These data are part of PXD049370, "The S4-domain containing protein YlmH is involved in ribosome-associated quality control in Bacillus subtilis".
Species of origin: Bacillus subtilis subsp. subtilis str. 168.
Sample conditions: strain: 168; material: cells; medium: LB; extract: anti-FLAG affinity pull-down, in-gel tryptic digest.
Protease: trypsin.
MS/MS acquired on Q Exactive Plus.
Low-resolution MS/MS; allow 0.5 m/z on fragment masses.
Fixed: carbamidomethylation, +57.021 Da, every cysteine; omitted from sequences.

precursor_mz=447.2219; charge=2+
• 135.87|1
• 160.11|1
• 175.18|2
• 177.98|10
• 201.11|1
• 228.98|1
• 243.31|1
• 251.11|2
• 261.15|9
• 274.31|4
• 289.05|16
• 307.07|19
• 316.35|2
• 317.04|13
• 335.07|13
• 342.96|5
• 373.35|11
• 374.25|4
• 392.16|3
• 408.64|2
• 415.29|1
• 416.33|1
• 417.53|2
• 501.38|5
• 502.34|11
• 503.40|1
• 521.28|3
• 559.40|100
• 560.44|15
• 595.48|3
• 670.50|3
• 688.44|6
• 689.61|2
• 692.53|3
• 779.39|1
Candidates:
#1 (+42.01)-YEGEVVR [80%]
#2 none of these [20%]
Observed mass: 892.429 Da
Fragment matches:
- 175.18: y1
- 274.31: y2
- 307.07: a2
- 317.04: b2-H2O
- 335.07: b2
- 373.35: y3
- 392.16: b3
- 502.34: y4
- 503.40: y4 iso1
- 521.28: b4
- 559.40: y5
- 560.44: y5 iso1
- 670.50: y6-H2O
- 688.44: y6
- 689.61: y6 iso1